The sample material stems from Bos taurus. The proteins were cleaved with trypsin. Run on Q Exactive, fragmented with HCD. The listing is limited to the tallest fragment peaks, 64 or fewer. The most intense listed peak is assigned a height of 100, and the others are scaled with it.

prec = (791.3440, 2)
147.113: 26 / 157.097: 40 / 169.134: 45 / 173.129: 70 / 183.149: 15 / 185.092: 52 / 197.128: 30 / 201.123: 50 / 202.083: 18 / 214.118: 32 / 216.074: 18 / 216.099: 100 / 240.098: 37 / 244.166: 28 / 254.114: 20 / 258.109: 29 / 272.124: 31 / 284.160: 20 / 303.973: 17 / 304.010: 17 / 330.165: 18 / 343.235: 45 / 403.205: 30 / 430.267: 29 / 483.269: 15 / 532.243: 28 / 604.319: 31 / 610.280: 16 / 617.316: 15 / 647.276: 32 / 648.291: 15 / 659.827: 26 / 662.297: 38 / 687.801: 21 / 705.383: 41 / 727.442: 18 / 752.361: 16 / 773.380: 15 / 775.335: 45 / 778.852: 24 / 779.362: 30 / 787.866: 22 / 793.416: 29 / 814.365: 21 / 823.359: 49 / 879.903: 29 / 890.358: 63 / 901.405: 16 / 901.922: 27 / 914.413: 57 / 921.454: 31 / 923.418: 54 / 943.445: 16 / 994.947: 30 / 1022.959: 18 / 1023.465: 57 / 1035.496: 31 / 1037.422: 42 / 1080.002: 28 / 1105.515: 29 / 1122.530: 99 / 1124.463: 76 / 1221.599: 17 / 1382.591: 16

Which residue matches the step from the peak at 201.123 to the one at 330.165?
Subtraction gives 129.042, which matches the residue mass of glutamate (E) (129.043).

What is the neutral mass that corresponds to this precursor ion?
1580.673 Da, the result of (m/z minus 1.00728) times 2.

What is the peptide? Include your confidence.
SIEQSFDQDEGGNR 0.99

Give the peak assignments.
403.205  y_4
532.243  y_5
647.276  y_6
775.335  y_7
890.358  y_8
1037.422  y_9
1124.463  y_10
201.123  b_2
330.165  b_3
173.129  a_2

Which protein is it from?
Syntaxin 2 (STX2, F1MNQ8), residues 94 to 107.

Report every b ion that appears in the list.
b2 and b3.